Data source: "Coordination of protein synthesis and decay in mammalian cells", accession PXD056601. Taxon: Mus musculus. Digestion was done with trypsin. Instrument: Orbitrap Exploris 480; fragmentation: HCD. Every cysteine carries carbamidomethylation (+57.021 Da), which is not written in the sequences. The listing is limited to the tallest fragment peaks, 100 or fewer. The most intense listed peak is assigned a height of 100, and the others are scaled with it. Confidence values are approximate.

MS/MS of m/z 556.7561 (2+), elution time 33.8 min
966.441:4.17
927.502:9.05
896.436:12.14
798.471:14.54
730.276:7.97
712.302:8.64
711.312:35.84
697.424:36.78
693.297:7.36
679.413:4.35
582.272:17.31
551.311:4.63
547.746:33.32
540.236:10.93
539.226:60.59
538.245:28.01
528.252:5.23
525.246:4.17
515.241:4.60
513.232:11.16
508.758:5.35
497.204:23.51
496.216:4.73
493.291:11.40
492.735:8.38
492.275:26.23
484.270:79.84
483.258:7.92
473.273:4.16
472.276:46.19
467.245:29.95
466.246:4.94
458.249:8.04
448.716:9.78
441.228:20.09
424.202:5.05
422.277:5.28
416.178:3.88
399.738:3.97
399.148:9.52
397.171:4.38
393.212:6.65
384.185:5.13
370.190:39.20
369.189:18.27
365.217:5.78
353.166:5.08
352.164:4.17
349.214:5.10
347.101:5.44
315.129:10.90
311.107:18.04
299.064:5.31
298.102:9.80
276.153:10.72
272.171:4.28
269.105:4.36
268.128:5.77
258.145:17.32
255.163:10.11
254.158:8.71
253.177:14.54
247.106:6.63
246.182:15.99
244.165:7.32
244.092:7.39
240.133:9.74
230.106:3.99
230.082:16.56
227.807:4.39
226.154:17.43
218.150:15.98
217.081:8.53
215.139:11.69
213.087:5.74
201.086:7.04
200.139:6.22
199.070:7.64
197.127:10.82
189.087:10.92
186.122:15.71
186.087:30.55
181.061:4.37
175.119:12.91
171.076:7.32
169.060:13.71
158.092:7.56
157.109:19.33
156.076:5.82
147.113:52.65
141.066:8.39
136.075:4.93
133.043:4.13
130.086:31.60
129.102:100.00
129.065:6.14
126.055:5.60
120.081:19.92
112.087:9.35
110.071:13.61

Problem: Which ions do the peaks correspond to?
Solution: y1+ +K = 147.11 | y2+ +A = 218.15 | y3+ +F = 365.22 | y4+ +C = 525.25 | y5+ +G = 582.27 | y6+ +E = 711.31 | y8+ +GK = 896.44 | y8++ = 448.72 | b2+ +ES = 217.08 | y1-H2O+ = 129.10 | y1-NH3+ = 130.09 | y2-H2O+ = 200.14 | y6-H2O+ = 693.30 | y9-NH3+ = 966.44 | b2-H2O+ = 199.07 | b4-H2O+ = 384.19 | b5-H2O+ = 513.23 | b7-H2O+ = 730.28 | a2+ = 189.09 | precursor-H2O++ = 547.75 | internal EGC = 347.10 | imm. F = 120.08 | imm. C(cam) = 133.04

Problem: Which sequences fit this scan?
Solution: ESGKEGCFAK
Certainty: very strong
Looks chimeric with: ANETPKPVEK [z=2] - b2+ = 186.09 | y2+ = 276.15 | b3+ = 315.13 | b4+ = 416.18 | y4+ = 472.28 | y6+ = 697.42 | y7+ = 798.47